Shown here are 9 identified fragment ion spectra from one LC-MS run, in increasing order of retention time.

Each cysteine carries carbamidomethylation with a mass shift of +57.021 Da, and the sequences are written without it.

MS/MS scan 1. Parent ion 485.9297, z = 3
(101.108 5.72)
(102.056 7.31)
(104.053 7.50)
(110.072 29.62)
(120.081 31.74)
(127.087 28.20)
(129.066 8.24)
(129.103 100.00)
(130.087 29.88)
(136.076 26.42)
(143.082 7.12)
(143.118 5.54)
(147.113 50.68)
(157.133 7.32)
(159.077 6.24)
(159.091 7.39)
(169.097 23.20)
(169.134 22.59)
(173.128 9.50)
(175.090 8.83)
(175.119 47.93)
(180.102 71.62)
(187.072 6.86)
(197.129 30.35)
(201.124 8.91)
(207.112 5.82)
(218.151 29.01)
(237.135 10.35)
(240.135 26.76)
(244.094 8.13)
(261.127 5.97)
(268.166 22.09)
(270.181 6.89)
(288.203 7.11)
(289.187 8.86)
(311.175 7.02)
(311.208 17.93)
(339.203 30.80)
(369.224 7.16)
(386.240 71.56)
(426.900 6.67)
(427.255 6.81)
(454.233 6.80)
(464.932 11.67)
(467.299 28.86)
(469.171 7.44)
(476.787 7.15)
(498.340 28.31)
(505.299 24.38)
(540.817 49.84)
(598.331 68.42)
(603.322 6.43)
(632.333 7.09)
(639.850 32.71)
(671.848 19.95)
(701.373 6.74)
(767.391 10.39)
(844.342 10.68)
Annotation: y1 175.119, y3 369.224, y7²⁺ 427.255, y8²⁺ 476.787, y9²⁺ 505.299, y10²⁺ 540.817, y11²⁺ 598.331, y12²⁺ 671.848, b2 261.127, y12-CH4SO²⁺ 639.850, b2-CH4SO 197.129, b12-H2O²⁺ 632.333, internal-DAG 244.094, immonium M 104.053
Proposed peptide: LM[+15.9949]DAGVTINRPPR (almost certain)
Modifications: oxidation on M2
Formula: C61H106N20O19S
Explained intensity: 27%
Protein's organism: Paracoccus denitrificans
Neutral mass: 1454.767 Da
Residues the ladder does not order: T7-R10

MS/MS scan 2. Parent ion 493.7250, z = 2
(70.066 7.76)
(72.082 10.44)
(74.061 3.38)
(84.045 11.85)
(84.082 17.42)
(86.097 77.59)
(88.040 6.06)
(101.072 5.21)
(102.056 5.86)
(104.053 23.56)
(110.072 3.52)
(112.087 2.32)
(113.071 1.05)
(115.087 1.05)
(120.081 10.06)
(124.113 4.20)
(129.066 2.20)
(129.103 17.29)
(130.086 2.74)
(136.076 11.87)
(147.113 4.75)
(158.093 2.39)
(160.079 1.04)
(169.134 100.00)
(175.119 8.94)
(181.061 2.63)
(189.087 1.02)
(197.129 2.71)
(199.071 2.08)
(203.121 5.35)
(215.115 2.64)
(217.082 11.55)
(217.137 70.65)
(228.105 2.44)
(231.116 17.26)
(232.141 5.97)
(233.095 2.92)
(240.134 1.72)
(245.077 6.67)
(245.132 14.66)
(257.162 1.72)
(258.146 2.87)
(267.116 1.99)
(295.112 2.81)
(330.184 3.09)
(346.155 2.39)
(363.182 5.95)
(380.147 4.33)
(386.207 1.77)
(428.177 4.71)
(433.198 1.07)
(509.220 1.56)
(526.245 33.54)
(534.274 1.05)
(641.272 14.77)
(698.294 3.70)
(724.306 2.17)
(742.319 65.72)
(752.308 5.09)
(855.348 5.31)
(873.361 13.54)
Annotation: y1 175.119, y2 232.141, y3 363.182, y4 526.245, y5 641.272, y6 742.319, y7 873.361, b2 245.132, y1-NH3 158.093, y2-NH3 215.115, y3-NH3 346.155, y4-NH3 509.220, y6-H2O 724.306, y7-H2O 855.348, y7-H2O²⁺ 428.177, a2 217.137, internal-TD-CO 189.087, internal-TD-H2O 199.071, internal-TD 217.082, internal-MT 233.095, internal-YM-CO 267.116, internal-YM 295.112, internal-TDY 380.147, immonium T 74.061, immonium L/I 86.097, immonium D 88.040, immonium M 104.053, immonium R-NH3 112.087, immonium Y 136.076
Proposed peptide: LMTDYMGR (almost certain)
Modifications: none
Formula: C41H67N11O13S2
Explained intensity: 60%
Protein's organism: Paracoccus denitrificans
Neutral mass: 985.435 Da
Residues the ladder does not order: none

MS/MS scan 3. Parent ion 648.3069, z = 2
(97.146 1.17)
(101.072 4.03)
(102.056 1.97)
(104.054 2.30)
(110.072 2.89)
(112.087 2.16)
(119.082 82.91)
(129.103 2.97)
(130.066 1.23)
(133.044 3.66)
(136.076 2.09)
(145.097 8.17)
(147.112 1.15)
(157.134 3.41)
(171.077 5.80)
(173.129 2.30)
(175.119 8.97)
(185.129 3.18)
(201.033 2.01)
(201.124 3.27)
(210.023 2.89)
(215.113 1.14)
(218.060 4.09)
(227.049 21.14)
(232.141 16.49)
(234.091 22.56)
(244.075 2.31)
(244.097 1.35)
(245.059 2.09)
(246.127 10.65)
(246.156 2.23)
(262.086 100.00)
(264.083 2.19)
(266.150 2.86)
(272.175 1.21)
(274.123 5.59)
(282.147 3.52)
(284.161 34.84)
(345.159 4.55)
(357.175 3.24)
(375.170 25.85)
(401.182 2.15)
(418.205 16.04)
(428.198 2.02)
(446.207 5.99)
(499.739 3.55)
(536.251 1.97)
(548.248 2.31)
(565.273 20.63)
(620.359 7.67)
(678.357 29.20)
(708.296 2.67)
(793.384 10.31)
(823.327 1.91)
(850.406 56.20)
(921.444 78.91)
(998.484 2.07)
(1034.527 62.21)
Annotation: y1 175.119, y2 232.141, y4 418.205, y5 565.273, y6 678.357, y7 793.384, y8 850.406, y9 921.444, y10 1034.527, b2 262.086, b3 375.170, b4 446.207, y2-NH3 215.113, y4-NH3 401.182, y5-NH3 548.248, b2-H2O 244.075, b4-H2O 428.198, a2 234.091, internal-LA-CO 157.134, internal-LA 185.129, internal-CL-CO 246.127, internal-CL 274.123, internal-CLA 345.159, internal-LAGD 357.175, immonium E 102.056, immonium R-NH3 112.087, immonium C(cam) 133.044
Proposed peptide: TCLAGDIFGEGR (almost certain)
Modifications: only the fixed ones
Formula: C54H86N16O19S
Explained intensity: 69%
Protein's organism: Paracoccus denitrificans
Neutral mass: 1294.599 Da
Residues the ladder does not order: T1-C2, G9-E10

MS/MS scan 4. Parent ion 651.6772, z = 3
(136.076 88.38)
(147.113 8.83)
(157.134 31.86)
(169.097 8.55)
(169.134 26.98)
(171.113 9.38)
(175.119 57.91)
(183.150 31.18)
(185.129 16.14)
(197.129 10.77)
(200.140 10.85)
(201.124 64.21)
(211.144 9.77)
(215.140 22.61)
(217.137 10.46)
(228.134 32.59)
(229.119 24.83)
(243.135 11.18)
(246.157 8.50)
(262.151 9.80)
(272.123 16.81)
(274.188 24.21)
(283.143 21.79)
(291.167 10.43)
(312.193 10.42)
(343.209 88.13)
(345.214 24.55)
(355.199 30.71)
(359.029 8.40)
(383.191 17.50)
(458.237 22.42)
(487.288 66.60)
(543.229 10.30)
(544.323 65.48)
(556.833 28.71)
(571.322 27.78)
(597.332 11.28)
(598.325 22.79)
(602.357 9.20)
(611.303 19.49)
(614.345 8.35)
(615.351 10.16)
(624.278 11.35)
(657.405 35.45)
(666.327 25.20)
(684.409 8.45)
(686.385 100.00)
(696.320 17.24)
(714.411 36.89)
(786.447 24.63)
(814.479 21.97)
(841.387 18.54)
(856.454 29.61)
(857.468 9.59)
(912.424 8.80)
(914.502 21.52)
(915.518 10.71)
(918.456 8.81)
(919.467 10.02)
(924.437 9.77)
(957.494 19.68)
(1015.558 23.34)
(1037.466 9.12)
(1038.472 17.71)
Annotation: y1 175.119, y2 246.157, y5 544.323, y6 657.405, y7 786.447, y8 857.468, y9 914.502, y10 1015.558, a2 283.143, internal-TPI 312.193, immonium Y 136.076
Proposed peptide: YFTNTTPITGAEIGQIAR (highly likely)
Modifications: none
Formula: C87H137N23O28
Explained intensity: 24%
Protein's organism: Paracoccus denitrificans
Neutral mass: 1952.010 Da
Residues the ladder does not order: Y1-I8, G14-I16
Probable second peptide in the scan: DLPEGVLTEDAVVQPVSGK/3 at m/z 651.68, with y1 147.113, b2 229.119, y3 291.167, y5 487.288, b6 611.303, y6 615.351, y7 714.411

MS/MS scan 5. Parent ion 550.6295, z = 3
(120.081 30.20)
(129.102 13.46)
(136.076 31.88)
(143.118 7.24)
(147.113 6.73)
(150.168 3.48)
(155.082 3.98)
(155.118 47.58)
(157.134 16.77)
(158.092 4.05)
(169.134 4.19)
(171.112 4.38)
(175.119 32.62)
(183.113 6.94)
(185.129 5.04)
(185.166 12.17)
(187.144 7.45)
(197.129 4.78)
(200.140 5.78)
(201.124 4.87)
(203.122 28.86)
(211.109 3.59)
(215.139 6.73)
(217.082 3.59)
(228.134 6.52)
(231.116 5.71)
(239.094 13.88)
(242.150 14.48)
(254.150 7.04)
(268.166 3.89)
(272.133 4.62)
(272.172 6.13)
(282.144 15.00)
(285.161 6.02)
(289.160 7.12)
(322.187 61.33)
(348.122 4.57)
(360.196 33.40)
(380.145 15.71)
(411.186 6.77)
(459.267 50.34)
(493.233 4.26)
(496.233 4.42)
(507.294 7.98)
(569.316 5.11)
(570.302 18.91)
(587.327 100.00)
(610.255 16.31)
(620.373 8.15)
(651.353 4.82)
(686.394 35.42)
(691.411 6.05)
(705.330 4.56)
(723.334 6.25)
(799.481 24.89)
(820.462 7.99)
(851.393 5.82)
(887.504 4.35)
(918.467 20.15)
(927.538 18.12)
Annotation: y1 175.119, y2 289.160, y3 360.196, y4 459.267, y5 587.327, y6 686.394, y7 799.481, y8 927.538, b2 231.116, b5 610.255, b6 723.334, b7 851.393, y1-NH3 158.092, y2-NH3 272.133, y5-NH3 570.302, y11-NH3²⁺ 651.353, b6-H2O 705.330, a2 203.122, internal-VA-CO 143.118, internal-VA 171.112, internal-VQ-CO 200.140, internal-TD 217.082, internal-VQ 228.134, internal-LQ 242.150, internal-MTD 348.122, internal-TDY 380.145, internal-TDYL 493.233, immonium Y 136.076
Proposed peptide: VMTDYLQLVQVANR (almost certain)
Modifications: none
Formula: C72H120N20O22S
Explained intensity: 58%
Protein's organism: Paracoccus denitrificans
Neutral mass: 1648.867 Da
Residues the ladder does not order: V1-M2, T3-Y5

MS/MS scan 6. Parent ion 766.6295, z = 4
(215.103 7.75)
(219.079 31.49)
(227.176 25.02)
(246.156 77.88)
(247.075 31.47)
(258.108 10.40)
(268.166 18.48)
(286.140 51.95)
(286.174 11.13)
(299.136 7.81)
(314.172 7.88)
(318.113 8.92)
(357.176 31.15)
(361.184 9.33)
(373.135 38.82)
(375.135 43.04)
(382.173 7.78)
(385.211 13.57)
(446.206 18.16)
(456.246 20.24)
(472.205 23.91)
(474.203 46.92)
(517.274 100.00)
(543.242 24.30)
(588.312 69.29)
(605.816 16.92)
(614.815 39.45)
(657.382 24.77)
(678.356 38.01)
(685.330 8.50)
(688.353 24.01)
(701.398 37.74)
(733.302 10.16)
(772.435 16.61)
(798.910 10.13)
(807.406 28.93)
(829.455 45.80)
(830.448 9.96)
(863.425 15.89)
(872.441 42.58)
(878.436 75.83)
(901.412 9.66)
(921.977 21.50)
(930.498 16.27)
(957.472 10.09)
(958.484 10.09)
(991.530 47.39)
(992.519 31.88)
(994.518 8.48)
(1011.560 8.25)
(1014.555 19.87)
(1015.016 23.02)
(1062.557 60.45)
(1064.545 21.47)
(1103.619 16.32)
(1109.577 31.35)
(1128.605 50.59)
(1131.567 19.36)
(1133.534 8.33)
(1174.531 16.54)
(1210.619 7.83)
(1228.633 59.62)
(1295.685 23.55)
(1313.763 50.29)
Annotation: y2 246.156, y3 361.184, y5 517.274, y6 588.312, y7 701.398, y8 772.435, y9 829.455, y10 930.498, y13 1228.633, y13²⁺ 614.815, y14²⁺ 688.353, b2 247.075, b3 318.113, b4 375.135, b5 474.203, b8 733.302, y13-H2O 1210.619, y13-H2O²⁺ 605.816, y21-NH3²⁺ 994.518, a2 219.079, a5 446.206, internal-VD 215.103, internal-PAV 268.166, internal-VDA 286.140, internal-PSN 299.136
Proposed peptide: DMAGVMGASAPAVSGSTVVFPSNTGALAGVDAR (almost certain)
Modifications: none
Formula: C129H211N37O45S2
Explained intensity: 46%
Protein's organism: Paracoccus denitrificans
Neutral mass: 3062.489 Da
Residues the ladder does not order: D1-M2, M6-A8, S9-V19, P21-N23, G29-V30, A32-R33

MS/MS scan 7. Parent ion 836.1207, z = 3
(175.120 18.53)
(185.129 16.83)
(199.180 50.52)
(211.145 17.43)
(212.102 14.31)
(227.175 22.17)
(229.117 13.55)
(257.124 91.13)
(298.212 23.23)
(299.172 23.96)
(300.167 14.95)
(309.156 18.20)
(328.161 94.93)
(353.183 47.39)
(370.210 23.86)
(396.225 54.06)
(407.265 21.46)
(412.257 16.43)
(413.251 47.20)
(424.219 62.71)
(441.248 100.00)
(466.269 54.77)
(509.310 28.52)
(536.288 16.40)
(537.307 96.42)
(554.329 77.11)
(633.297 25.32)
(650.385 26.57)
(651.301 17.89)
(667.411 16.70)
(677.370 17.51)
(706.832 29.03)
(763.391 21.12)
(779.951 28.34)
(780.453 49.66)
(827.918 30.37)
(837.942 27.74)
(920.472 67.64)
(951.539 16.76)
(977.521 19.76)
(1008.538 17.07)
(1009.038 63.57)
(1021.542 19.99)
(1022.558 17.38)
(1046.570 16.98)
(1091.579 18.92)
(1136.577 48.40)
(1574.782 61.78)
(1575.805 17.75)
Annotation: y3 407.265, y9 1021.542, y10 1136.577, y14 1574.782, y17²⁺ 920.472, b3 257.124, b4 328.161, b5 441.248, b6 554.329, b7 667.411, y15-NH3²⁺ 827.918, b5-NH3 424.219, b6-NH3 537.307, b7-NH3 650.385, a4 300.167, a5 413.251, internal-AL 185.129, internal-LL-CO 199.180, internal-IP 211.145, internal-PN 212.102, internal-LL 227.175, internal-ID 229.117, internal-ALL 298.212, internal-NAL 299.172, internal-PPN 309.156, internal-ANAL 370.210, internal-NALL 412.257
Proposed peptide: AANALLIPAPPNNIDFASTAHFLK (highly likely)
Modifications: none
Formula: C116H180N30O32
Explained intensity: 64%
Protein's organism: Paracoccus denitrificans
Neutral mass: 2505.340 Da
Residues the ladder does not order: A1-N3, P8-P10, P11-I14, F16-H21, F22-K24

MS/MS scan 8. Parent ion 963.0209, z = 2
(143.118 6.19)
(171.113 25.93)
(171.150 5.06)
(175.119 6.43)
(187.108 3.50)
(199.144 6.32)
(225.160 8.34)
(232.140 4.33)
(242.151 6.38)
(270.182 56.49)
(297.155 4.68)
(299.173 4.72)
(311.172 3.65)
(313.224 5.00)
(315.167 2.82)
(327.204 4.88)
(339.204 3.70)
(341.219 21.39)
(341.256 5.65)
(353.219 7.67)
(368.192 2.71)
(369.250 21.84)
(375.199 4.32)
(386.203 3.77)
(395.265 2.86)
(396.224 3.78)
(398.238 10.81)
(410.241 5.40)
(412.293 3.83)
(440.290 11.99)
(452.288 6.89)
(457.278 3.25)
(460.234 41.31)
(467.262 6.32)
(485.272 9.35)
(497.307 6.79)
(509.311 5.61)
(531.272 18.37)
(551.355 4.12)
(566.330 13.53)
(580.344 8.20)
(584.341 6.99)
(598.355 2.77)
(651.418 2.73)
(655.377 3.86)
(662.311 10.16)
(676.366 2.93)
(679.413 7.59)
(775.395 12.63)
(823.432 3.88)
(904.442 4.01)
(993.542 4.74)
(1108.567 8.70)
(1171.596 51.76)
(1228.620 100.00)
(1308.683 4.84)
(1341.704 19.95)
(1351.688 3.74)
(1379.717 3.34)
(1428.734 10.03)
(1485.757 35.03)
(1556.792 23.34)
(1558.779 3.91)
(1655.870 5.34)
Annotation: y1 175.119, y2 232.140, y4 460.234, y5 531.272, y6 662.311, y7 775.395, y8 904.442, y11 1171.596, y12 1228.620, y13 1341.704, y14 1428.734, y15 1485.757, y16 1556.792, y17 1655.870, b2 171.113, b3 270.182, b4 369.250, b5 440.290, b6 497.307, b7 584.341, b7-H2O 566.330, b8-H2O 679.413, a2 143.118, a4 341.256, a5 412.293, internal-VV-CO 171.150, internal-VV 199.144, internal-VAGS 315.167, internal-VVAG 327.204
Proposed peptide: AVVVAGSIGPIGEIMAPMGR (almost certain)
Modifications: none
Formula: C84H145N23O24S2
Explained intensity: 73%
Protein's organism: Paracoccus denitrificans
Neutral mass: 1924.027 Da
Residues the ladder does not order: A1-V2, P10-G12, P17-M18

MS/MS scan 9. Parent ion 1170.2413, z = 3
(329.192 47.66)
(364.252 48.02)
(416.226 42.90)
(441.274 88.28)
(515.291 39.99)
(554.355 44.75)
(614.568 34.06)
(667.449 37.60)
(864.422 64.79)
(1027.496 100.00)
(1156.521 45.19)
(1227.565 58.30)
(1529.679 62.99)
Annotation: y3 329.192, y4 416.226, y5 515.291, y8 864.422, y9 1027.496, y10 1156.521, y11 1227.565, y14 1529.679, b4 441.274, b5 554.355, b6 667.449
Proposed peptide: LIVDLIYEGGIANMNYSISNTAEYGEYVSGPR (highly likely)
Modifications: none
Formula: C156H238N38O52S
Explained intensity: 89%
Protein's organism: Paracoccus denitrificans
Neutral mass: 3507.702 Da
Residues the ladder does not order: L1-D4, Y7-I18, S19-T21, G25-Y27, G30-R32

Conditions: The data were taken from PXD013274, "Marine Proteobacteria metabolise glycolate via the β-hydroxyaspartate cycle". The sample under study is from Paracoccus denitrificans PD1222. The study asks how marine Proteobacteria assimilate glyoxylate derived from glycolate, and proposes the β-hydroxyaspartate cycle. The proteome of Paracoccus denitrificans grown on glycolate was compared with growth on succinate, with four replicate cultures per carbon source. Sample conditions: strain: PD1222; material: cells; time: mid-exponential phase; extract: SDS lysate, tryptic peptides (SP3). The proteins had been digested by trypsin. Which instrument? Q Exactive.